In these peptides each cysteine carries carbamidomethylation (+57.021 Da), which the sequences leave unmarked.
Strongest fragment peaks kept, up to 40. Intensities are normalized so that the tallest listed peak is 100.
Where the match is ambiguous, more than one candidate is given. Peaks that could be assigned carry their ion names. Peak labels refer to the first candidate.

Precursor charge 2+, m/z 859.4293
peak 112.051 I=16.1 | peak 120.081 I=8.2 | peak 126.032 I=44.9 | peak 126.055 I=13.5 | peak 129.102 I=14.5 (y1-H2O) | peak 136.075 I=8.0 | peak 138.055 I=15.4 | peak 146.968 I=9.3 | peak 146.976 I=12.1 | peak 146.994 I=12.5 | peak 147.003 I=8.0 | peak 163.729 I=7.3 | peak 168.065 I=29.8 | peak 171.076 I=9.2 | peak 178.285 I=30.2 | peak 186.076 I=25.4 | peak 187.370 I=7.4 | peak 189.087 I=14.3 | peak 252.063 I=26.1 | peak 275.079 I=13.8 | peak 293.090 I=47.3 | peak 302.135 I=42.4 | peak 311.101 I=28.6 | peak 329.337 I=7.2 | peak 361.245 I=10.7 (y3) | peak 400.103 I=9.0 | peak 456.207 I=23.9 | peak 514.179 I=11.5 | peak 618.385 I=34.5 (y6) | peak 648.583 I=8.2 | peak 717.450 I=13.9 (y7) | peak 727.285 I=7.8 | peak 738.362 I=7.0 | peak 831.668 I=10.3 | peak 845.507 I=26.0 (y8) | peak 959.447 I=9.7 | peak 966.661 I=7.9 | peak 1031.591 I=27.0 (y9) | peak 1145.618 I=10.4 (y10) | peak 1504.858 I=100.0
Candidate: TGDQGNNWQVGTVTIK 0.90
Modifications: none
Formula: C73H116N22O26
Theoretical neutral mass: 1716.8431 Da
Matched intensity: 18%
Organism: Exaiptasia diaphana
Order not shown by the fragments: T1-N6, G11-V13, T14-K16

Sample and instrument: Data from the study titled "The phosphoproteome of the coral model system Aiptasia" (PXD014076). Sample: Exaiptasia diaphana. Enzyme: trypsin. Where isotope peaks gave a fragment's charge, it was converted to its singly charged m/z.